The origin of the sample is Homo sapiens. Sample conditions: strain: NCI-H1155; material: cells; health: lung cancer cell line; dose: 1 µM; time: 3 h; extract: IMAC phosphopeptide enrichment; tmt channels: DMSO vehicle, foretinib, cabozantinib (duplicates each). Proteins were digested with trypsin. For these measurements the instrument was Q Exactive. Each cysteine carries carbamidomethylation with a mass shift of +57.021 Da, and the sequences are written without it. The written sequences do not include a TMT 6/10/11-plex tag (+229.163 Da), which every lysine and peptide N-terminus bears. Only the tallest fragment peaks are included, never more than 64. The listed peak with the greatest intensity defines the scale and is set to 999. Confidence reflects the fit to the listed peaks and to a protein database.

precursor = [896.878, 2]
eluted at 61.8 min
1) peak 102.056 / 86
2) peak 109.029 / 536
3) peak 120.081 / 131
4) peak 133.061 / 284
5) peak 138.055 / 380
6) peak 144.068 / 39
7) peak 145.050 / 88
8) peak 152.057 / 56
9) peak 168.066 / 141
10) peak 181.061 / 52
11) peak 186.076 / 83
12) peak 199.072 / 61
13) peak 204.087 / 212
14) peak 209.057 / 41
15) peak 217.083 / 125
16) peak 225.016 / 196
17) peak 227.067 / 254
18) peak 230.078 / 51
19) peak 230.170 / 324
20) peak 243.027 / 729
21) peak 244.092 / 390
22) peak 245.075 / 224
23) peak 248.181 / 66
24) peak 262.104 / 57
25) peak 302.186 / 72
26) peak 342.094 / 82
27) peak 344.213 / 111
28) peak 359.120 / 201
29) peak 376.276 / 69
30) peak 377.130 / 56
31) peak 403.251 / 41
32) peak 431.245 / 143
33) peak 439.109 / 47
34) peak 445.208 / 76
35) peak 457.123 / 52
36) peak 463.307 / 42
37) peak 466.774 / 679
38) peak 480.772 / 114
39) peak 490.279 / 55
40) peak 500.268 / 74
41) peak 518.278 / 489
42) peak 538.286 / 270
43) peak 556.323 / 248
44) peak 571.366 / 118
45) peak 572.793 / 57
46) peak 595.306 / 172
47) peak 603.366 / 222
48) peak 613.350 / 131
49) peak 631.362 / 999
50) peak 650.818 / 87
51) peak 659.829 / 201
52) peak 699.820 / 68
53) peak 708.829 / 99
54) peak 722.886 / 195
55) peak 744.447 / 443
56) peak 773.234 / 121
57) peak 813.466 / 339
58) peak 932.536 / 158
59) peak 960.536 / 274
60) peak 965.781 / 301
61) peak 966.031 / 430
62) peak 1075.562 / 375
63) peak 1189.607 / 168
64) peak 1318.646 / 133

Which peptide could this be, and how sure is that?
NSSLLS(+79.97)FDNEDEN, 0.99

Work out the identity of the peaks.
133.061 -> y1 +N; 262.104 -> y2 +E; 377.130 -> y3 +D; 344.213 -> b1 +N; 431.245 -> b2 +S; 518.278 -> b3 +S; 631.362 -> b4 +L; 744.447 -> b5 +L; 244.092 -> y2-H2O; 245.075 -> y2-NH3; 359.120 -> y3-H2O; 500.268 -> b3-H2O; 613.350 -> b4-H2O; 813.466 -> b6-H3PO4; 960.536 -> b7-H3PO4; 1075.562 -> b8-H3PO4; 1189.607 -> b9-H3PO4; 1318.646 -> b10-H3PO4; 403.251 -> a2; 490.279 -> a3; 603.366 -> a4; 230.078 -> internal DN; 102.056 -> imm E; 120.081 -> imm F; 230.170 -> tag ion

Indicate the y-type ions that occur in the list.
y1, y2 and y3.